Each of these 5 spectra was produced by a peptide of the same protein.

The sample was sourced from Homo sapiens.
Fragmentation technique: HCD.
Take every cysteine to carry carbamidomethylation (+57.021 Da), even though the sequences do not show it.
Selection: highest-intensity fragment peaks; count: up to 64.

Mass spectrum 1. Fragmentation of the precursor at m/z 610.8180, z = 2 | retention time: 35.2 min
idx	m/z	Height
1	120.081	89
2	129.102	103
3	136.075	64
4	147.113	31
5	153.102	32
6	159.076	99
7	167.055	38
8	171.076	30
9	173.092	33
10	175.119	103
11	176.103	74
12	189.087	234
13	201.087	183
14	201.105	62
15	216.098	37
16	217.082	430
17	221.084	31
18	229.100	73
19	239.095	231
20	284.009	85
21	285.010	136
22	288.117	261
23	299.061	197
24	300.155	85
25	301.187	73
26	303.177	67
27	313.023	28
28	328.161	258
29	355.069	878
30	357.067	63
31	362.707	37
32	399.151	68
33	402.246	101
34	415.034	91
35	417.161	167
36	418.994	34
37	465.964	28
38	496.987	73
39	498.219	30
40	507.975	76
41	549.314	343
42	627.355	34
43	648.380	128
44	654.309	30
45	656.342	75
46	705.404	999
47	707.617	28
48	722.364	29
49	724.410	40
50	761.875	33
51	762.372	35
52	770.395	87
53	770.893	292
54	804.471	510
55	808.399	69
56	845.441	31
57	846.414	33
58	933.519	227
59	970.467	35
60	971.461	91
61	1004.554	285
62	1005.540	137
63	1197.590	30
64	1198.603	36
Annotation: y1 175.12; y2 303.18; y3 402.25; y4 549.31; y5 648.38; y6 705.40; y7 804.47; y8 933.52; y9 1004.55; b2 217.08; b3 288.12; b4 417.16; b4-H2O 399.15; b5-H2O 498.22; b7-H2O 654.31; a2 189.09; int(EA-CO) 173.09; int(EA) 201.09; int(AEV) 300.16; F immonium 120.08
First choice: SEAEVGVFVQR (prob. 0.99)

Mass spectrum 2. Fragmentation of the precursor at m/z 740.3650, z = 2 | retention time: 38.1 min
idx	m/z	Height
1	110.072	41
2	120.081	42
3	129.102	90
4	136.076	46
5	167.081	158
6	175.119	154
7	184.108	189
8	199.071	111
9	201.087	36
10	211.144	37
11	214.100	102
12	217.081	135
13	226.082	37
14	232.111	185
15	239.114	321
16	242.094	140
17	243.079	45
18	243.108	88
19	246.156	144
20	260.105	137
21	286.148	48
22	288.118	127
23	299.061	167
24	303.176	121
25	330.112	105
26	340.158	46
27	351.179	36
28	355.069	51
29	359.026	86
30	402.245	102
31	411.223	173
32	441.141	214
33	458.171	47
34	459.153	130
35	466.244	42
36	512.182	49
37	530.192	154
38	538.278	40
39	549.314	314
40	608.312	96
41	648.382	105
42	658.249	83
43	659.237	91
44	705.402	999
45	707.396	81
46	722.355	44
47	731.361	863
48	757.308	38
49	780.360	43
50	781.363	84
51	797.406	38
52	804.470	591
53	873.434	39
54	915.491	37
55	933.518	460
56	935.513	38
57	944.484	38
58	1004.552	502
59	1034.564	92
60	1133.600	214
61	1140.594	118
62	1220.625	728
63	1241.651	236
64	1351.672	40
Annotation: y1 175.12; y2 303.18; y3 402.25; y4 549.31; y5 648.38; y6 705.40; y7 804.47; y8 933.52; y9 1004.55; y10 1133.60; y11 1220.63; y12 1351.67; b2 260.11; y2-NH3 286.15; b2-H2O 242.09; b2-NH3 243.08; b3-NH3 330.11; b4-H2O 458.17; b4-NH3 459.15; b5-NH3 530.19; b6-H2O 658.25; b6-NH3 659.24; a2 232.11; precursor-H2O++ 731.36; int(SE-H2O) 199.07; int(EA) 201.09; int(SE) 217.08; int(SEA) 288.12; F immonium 120.08
First choice: QMSEAEVGVFVQR (prob. 0.99)

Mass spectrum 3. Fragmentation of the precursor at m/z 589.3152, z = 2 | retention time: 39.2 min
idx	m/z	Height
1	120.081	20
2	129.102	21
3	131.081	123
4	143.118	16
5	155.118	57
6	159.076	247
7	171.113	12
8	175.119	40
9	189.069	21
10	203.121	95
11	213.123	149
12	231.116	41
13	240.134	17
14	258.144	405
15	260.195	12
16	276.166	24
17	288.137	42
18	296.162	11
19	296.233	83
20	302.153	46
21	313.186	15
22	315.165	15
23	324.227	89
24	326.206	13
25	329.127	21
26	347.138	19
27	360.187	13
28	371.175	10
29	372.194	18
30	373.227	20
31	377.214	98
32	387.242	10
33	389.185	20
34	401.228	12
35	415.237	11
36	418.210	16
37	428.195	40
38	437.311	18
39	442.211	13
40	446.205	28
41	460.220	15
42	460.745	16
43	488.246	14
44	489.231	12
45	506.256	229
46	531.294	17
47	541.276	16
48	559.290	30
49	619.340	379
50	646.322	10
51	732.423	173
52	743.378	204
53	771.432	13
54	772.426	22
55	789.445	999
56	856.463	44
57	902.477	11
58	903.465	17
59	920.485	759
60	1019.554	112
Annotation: y1 175.12; y2 276.17; y3 377.21; y4 506.26; y5 619.34; y6 732.42; y7 789.45; y8 920.49; y8++ 460.75; y9 1019.55; b2 159.08; b3 258.14; b4 389.19; b5 446.21; b6 559.29; y3-NH3 360.19; y4-H2O 488.25; y4-NH3 489.23; y7-H2O 771.43; y7-NH3 772.43; y8-NH3 903.47; b3-H2O 240.13; b4-H2O 371.18; b5-H2O 428.20; b6-H2O 541.28; a2 131.08; a5 418.21; a6 531.29; int(AV-CO) 143.12; int(AV) 171.11; int(MG) 189.07; int(VM-CO) 203.12; int(VM) 231.12; int(VMG) 288.14; int(AVM) 302.15; int(MGLI) 415.24
First choice: SAVMGLIETTR (prob. 0.99)

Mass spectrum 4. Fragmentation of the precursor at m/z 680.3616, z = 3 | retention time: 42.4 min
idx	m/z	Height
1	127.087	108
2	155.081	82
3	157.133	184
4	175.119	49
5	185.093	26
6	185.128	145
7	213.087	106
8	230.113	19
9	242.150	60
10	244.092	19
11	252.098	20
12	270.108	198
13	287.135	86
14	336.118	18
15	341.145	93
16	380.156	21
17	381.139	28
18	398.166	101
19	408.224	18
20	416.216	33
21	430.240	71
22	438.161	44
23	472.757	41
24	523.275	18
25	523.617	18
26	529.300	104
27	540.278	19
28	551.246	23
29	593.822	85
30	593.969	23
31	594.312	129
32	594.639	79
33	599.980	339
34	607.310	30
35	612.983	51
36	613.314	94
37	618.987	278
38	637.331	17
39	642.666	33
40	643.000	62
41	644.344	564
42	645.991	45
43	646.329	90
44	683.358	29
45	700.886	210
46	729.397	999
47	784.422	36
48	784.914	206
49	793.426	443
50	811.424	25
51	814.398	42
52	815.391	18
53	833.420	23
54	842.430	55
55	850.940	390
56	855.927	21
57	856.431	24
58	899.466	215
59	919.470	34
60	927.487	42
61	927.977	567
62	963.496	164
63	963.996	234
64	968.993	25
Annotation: y1 175.12; y4 430.24; y7++ 416.22; y8++ 472.76; y9++ 529.30; y10++ 593.82; y11++ 644.34; y12++ 700.89; y13++ 729.40; y14++ 793.43; y15++ 850.94; y16++ 899.47; y16+++ 599.98; y17++ 927.98; y17+++ 618.99; y18++ 963.50; y18+++ 642.67; b2 185.13; b3 242.15; y6-NH3 683.36; y7-NH3 814.40; y8-NH3 927.49; y14-H2O++ 784.42; y14-NH3++ 784.91; y15-NH3++ 842.43; y17-NH3++ 919.47; a2 157.13; int(GP-CO) 127.09; int(GP) 155.08; int(PS) 185.09; int(PD) 213.09; int(DQ) 244.09; int(GPD) 270.11; int(PDQ) 341.15; int(GPDQ) 398.17; y18+++ isotope 643.00; y18++ isotope 964.00
First choice: LAGPDQGITEILMNRPSAR (prob. 0.99)

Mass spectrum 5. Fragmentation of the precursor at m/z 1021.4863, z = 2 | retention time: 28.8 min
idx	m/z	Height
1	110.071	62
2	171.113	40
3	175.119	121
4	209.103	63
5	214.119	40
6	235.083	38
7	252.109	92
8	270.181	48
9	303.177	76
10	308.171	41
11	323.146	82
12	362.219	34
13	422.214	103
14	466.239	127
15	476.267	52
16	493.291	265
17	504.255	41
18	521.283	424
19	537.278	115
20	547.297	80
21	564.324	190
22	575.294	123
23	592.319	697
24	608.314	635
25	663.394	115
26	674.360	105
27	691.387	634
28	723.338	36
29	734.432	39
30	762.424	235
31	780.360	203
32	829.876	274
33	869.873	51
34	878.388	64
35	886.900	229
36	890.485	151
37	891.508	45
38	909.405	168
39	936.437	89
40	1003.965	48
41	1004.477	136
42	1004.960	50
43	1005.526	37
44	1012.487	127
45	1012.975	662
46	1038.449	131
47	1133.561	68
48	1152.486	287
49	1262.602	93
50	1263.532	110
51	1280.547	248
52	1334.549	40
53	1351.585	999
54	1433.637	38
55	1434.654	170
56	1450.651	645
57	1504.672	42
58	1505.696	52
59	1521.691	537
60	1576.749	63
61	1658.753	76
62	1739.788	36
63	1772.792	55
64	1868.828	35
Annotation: y1 175.12; y2 303.18; y3 466.24; y4 537.28; y5 608.31; y6 723.34; y7 780.36; y8 909.41; y9 1038.45; y10 1152.49; y11 1280.55; y12 1351.59; y13 1450.65; y14 1521.69; y15 1658.75; y15++ 829.88; y16 1772.79; y16++ 886.90; y17++ 936.44; b2 171.11; b3 270.18; b5 521.28; b6 592.32; b7 691.39; b8 762.42; b9 890.49; b11 1133.56; b12 1262.60; b14 1434.65; b15 1505.70; b17 1739.79; y11-NH3 1263.53; y12-NH3 1334.55; y13-NH3 1433.64; y14-NH3 1504.67; y16-NH3++ 878.39; b5-NH3 504.26; b6-NH3 575.29; b7-NH3 674.36; a6 564.32; a7 663.39; a8 734.43; precursor-H2O++ 1012.49; precursor-NH3++ 1012.98; int(HA) 209.10; int(VN) 214.12; int(NH) 252.11; int(HAV) 308.17; int(NHA) 323.15; int(VNHA) 422.21; H immonium 110.07
First choice: GLVNHAVAQNEEGDAAYQR (prob. 0.99)

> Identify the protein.
Enoyl-CoA hydratase domain-containing protein 2, mitochondrial (ECHDC2, Q86YB7).

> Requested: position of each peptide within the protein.
LAGPDQGITEILMNRPSAR (35-53), QMSEAEVGVFVQR (101-113), SEAEVGVFVQR (103-113), SAVMGLIETTR (155-165), GLVNHAVAQNEEGDAAYQR (205-223).

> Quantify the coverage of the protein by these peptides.
62 of 292 residues covered (21%).